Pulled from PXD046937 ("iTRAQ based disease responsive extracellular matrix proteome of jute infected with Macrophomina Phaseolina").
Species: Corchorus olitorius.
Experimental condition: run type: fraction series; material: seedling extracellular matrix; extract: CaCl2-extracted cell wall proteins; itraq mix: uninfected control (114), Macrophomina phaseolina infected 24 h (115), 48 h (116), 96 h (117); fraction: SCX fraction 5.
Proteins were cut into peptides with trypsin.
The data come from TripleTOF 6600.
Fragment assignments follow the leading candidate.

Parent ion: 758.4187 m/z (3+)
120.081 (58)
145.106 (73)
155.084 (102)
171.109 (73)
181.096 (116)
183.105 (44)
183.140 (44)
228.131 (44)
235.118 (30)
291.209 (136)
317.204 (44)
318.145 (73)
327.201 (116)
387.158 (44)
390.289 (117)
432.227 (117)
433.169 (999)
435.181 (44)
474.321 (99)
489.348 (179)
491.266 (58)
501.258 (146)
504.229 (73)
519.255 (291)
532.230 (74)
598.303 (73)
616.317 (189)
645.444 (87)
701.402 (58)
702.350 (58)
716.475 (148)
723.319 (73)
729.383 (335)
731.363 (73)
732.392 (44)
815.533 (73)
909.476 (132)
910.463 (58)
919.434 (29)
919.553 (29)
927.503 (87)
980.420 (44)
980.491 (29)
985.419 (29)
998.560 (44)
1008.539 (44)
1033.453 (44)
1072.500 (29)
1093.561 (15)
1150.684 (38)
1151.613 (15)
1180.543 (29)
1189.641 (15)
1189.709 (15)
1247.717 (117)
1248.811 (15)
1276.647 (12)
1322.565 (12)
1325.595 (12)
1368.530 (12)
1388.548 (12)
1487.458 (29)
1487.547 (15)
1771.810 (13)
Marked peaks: [(155.084, "int PG"), (228.131, "int VAG"), (291.209, "y1"), (317.204, "b2"), (318.145, "int PGY"), (327.201, "int VAGV"), (390.289, "y2"), (432.227, "b3"), (433.169, "int PGYD"), (489.348, "y3"), (491.266, "a4"), (501.258, "b4-H2O"), (519.255, "b4"), (598.303, "b5-H2O"), (616.317, "b5"), (645.444, "y5"), (701.402, "a6"), (716.475, "y6"), (729.383, "b6"), (815.533, "y7"), (909.476, "b8-H2O"), (927.503, "b8"), (1008.539, "b9-H2O"), (1150.684, "y10"), (1247.717, "y11")]
Likeliest peptide: (itraq4)-ATDSPLPTVPGYDVAGVVVK(itraq4), 99%
Molecular formula: C98[13C]6H169N23[15N]2O31
Calculated monoisotopic mass: 2272.2558 Da
Error: -9.5 ppm
Backbone bonds with an ion: 14 of 19
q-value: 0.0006
Neutral mass: 2272.234 Da
Order not shown by the fragments: A1-T2, P7-T8, G11-D13, G16-V17